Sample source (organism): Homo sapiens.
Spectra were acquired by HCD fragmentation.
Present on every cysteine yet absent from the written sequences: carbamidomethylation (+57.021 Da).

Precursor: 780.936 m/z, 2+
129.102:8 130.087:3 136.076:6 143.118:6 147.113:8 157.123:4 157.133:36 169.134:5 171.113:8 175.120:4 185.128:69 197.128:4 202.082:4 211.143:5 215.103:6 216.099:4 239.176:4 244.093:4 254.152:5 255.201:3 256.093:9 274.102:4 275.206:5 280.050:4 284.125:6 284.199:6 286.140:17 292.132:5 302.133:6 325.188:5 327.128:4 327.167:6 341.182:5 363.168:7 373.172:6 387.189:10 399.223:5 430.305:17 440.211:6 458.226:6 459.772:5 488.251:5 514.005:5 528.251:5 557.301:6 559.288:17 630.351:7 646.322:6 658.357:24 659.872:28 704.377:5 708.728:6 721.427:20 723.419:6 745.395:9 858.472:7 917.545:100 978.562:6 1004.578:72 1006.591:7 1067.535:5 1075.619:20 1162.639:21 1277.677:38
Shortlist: {"LAVDSASPVYQAVIK": "confident, 99%"}
Modified residues: none; Monoisotopic mass: 1559.8559 Da; Matched intensity: 74%; Species: Homo sapiens; Residues the ladder does not order: L1-A2, P8-V9, Y10-Q11, A12-I14
What each peak is: 129.102 (y1-H2O), 130.087 (y1-NH3), 136.076 (imm. Y), 143.118 (int(AV-CO)), 147.113 (y1), 157.133 (a2), 169.134 (int(PV-CO)), 171.113 (int(AV)), 185.128 (b2), 197.128 (int(PV)), 215.103 (int(VD)), 256.093 (int(DSA-H2O)), 274.102 (int(DSA)), 284.125 (int(VDS-H2O)), 284.199 (b3), 286.140 (int(AVD)), 302.133 (int(VDS)), 363.168 (int(YQA)), 373.172 (int(AVDS)), 399.223 (b4), 430.305 (y4), 488.251 (int(PVYQ)), 557.301 (b6), 559.288 (int(PVYQA)), 658.357 (int(PVYQAV)), 721.427 (y6), 917.545 (y8), 1004.578 (y9), 1075.619 (y10), 1162.639 (y11), 1277.677 (y12)